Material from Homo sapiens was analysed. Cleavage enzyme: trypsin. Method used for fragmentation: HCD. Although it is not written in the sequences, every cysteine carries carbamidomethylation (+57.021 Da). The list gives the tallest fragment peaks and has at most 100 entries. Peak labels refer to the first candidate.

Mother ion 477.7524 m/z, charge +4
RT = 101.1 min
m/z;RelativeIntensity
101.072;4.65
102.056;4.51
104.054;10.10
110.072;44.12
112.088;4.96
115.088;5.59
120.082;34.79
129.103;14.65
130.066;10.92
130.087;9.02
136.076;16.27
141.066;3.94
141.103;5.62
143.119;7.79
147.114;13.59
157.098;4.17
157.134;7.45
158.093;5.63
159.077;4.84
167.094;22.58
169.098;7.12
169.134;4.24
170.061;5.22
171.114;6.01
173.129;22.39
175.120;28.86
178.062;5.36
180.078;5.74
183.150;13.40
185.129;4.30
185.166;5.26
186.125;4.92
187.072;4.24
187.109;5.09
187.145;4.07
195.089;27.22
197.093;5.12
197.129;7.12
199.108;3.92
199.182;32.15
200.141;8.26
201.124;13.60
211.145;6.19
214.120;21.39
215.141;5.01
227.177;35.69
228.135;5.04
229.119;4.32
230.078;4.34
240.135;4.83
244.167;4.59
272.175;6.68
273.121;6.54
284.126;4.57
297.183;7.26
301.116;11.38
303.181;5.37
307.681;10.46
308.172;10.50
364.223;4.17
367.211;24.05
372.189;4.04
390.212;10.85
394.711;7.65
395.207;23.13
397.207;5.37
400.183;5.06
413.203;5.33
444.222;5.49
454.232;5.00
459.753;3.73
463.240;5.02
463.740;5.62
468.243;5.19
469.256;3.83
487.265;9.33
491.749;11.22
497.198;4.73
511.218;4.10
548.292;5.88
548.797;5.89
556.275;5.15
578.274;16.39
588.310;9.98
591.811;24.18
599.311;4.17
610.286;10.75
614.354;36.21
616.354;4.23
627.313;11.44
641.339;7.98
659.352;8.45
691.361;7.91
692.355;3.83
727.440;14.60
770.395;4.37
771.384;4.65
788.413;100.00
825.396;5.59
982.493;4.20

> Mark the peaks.
| m/z | ion |
|---|---|
| 104.054 | imm. M |
| 110.072 | imm. H |
| 112.088 | imm. R-NH3 |
| 158.093 | y1-NH3 |
| 175.120 | y1 |
| 186.125 | a2 |
| 197.093 | b2-NH3 |
| 214.120 | b2 |
| 228.135 | GAV internal |
| 230.078 | N(deam)GG internal |
| 301.116 | N(deam)GGA internal |
| 303.181 | y3 |
| 308.172 | LGH internal |
| 390.212 | y4 |
| 394.711 | y8^2+ |
| 395.207 | SLGH internal |
| 400.183 | NIN(deam)G internal |
| 454.232 | y9-H2O^2+ |
| 463.240 | y9^2+ |
| 463.740 | y9^2+ isotope |
| 491.749 | y10^2+ |
| 548.292 | y11^2+ |
| 548.797 | y11^2+ isotope |
| 556.275 | b6 |
| 578.274 | y6 |
| 591.811 | y12^2+ |
| 610.286 | b7-NH3 |
| 627.313 | b7 |
| 641.339 | y13^2+ |
| 691.361 | y7 |
| 770.395 | y8-H2O |
| 771.384 | y8-NH3 |
| 788.413 | y8 |
| 982.493 | y10 |

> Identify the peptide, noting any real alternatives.
VNIN(deam)GGAVSLGHPIGMSGAR, 99%

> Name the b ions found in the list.
b2, b6 and b7.